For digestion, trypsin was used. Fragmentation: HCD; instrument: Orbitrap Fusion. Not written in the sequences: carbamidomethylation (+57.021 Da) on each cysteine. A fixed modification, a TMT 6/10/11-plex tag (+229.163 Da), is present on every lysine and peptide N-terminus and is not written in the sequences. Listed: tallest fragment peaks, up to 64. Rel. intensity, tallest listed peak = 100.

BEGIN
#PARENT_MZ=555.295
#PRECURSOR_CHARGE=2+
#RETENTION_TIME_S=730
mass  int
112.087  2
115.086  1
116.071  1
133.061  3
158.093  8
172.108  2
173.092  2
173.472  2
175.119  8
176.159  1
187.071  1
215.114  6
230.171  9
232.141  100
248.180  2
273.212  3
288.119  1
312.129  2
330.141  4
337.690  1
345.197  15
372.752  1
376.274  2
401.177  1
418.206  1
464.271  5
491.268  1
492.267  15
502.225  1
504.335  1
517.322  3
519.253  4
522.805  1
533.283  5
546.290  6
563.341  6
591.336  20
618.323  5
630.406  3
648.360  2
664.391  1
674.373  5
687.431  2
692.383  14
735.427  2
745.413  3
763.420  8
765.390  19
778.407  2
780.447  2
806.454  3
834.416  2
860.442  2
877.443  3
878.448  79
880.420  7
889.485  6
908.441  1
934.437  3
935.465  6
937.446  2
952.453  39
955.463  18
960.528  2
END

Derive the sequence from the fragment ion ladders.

Converting the precursor at m/z 555.295 (2+) to neutral mass gives 1108.575 Da.

For the y series, read from the C-terminus and start from water plus a proton (19.018):
y1 175.119: +156.101 = R
y2 232.141: +57.022 = G
y ion 418.206: +186.065 = a gap, perhaps W, or A + D, or E + G
y ion 519.253: +101.047 = T
y ion 618.323: +99.070 = V
y ion 765.390: +147.067 = F
From the last y ion to the whole peptide (MH+): 344.19 = D with the terminal +229.16

For the b series, read from the N-terminus and start from a proton (1.007):
b1 345.197: +344.190 = D with the terminal +229.16
b2 492.267: +147.070 = F
b3 591.336: +99.069 = V
b4 692.383: +101.047 = T
b5 763.420: +71.037 = A
b6 878.448: +115.028 = D
b7 935.465: +57.017 = G
Step from the last b ion to MH+ less water: 156.11 = R

The peptide that matches is DFVTADGR, with a calculated mass of 1108.572 Da.

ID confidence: firm
Marked peaks: R-NH3 immonium 112.09 | y1-NH3 158.09 | int. TA 173.09 | y1 175.12 | int. AD 187.07 | y2-NH3 215.11 | cleaved tag 230.17 | y2 232.14 | int. TAD 288.12 | y3-NH3 330.14 | b1 345.20 | y4-NH3 401.18 | y4 418.21 | a2 464.27 | b2 492.27 | y5-NH3 502.23 | y5 519.25 | precursor-H2O 2+ 546.29 | a3 563.34 | b3 591.34 | y6 618.32 | a4 664.39 | b4-H2O 674.37 | b4 692.38 | a5 735.43 | b5-H2O 745.41 | b5 763.42 | y7 765.39 | b6-H2O 860.44 | b6 878.45 | b7 935.47